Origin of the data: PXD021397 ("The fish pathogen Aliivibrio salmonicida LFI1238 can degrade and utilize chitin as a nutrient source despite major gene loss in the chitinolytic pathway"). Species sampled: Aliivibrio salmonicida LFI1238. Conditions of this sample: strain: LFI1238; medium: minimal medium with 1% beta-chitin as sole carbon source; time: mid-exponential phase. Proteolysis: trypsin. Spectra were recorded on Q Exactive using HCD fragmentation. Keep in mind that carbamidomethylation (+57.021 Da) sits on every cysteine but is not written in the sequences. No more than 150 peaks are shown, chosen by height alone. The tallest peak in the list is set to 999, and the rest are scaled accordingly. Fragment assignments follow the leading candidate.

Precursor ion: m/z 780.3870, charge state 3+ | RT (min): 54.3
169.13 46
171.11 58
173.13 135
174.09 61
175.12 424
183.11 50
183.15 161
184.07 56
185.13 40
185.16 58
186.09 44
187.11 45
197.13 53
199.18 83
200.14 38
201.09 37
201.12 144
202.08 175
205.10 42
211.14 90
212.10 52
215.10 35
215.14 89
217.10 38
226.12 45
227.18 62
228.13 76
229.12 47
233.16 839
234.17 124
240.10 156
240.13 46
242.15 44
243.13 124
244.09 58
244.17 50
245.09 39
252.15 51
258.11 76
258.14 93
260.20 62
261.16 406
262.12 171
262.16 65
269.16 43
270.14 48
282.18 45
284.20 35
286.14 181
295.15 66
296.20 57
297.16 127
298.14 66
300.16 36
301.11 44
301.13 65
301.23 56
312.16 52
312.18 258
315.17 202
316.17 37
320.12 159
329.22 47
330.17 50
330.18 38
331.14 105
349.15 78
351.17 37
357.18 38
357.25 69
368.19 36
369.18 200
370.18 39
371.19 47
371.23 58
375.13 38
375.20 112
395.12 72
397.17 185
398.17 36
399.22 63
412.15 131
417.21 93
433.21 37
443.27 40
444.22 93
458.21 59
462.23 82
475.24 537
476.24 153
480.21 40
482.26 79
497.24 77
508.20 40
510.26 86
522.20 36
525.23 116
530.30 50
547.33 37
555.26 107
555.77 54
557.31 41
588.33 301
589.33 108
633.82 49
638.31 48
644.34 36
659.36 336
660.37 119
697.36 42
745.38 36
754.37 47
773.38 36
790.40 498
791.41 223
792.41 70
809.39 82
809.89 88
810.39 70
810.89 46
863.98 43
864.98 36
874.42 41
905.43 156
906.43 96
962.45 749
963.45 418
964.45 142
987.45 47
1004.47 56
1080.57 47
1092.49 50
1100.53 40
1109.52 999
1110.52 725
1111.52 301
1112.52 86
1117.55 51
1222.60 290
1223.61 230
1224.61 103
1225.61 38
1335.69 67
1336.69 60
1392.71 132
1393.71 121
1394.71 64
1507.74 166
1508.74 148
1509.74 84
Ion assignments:
m/z 175.12: y1 +R
m/z 312.18: y2 +H
m/z 475.24: y3 +Y
m/z 588.33: y4 +I
m/z 659.36: y5 +A
m/z 330.18: y5++
m/z 790.40: y6 +M
m/z 905.43: y7 +D
m/z 962.45: y8 +G
m/z 1109.52: y9 +F
m/z 555.26: y9++
m/z 1222.60: y10 +I
m/z 1335.69: y11 +L
m/z 1392.71: y12 +G
m/z 1507.74: y13 +N(+0.98)
m/z 754.37: y13++
m/z 261.16: b2 +LF
m/z 375.20: b3 +N
m/z 462.23: b4 +S
m/z 1004.47: b9
m/z 1117.55: b10 +L
m/z 295.15: y2-NH3
m/z 458.21: y3-NH3
m/z 773.38: y6-NH3
m/z 1092.49: y9-NH3
m/z 809.39: y14-H2O++
m/z 444.22: b4-H2O
m/z 557.31: b5-H2O
m/z 987.45: b9-NH3
m/z 1100.53: b10-NH3
m/z 233.16: a2
m/z 171.11: GL internal
m/z 173.13: SL-CO internal
m/z 174.09: NS-CO internal
m/z 183.11: SL-H2O internal
m/z 184.07: NS-H2O internal
m/z 185.13: AI internal
m/z 199.18: LI-CO internal
m/z 201.12: SL internal
m/z 202.08: NS internal
m/z 205.10: FG internal
m/z 215.14: LE-CO internal
m/z 227.18: LI internal
m/z 240.10: EQ-H2O internal
m/z 243.13: LE internal
m/z 244.09: QN(+0.98) internal
m/z 258.11: EQ internal
m/z 262.12: FN internal
m/z 284.20: GLI internal
m/z 286.14: N(+0.98)GL internal
m/z 297.16: NSL-H2O internal
m/z 301.11: QN(+0.98)G internal
m/z 301.13: YH internal
m/z 312.16: SLE-H2O internal
m/z 315.17: NSL internal
m/z 316.17: MAI internal
m/z 320.12: FGD internal
m/z 330.17: SLE internal
m/z 331.14: FNS-H2O internal
m/z 349.15: FNS internal
m/z 371.19: LEQ internal
m/z 375.13: GDMA internal
m/z 399.22: N(+0.98)GLI internal
m/z 433.21: IFGD internal
m/z 234.17: a2 13C
m/z 262.16: b2 13C
m/z 476.24: y3 13C
m/z 555.77: y9++ 13C
m/z 589.33: y4 13C
m/z 660.37: y5 13C
m/z 791.41: y6 13C
m/z 792.41: y6 13C2
m/z 809.89: y14-H2O++ 13C
m/z 810.39: y14-H2O++ 13C2
m/z 810.89: y14-H2O++ 13C3
m/z 906.43: y7 13C
m/z 963.45: y8 13C
m/z 964.45: y8 13C2
m/z 1110.52: y9 13C
m/z 1111.52: y9 13C2
m/z 1112.52: y9 13C3
m/z 1223.61: y10 13C
m/z 1224.61: y10 13C2
m/z 1225.61: y10 13C3
m/z 1336.69: y11 13C
m/z 1393.71: y12 13C
m/z 1394.71: y12 13C2
m/z 1508.74: y13 13C
m/z 1509.74: y13 13C2
First choice: LFNSLEQN(+0.98)GLIFGDMAIYHR, probability 98%
Formula: C106H159N27O31S
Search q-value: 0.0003
Protein: Cell division protein ZipA (zipA, B6EJQ7)
Order not shown by the fragments: L1-F2, L5-Q7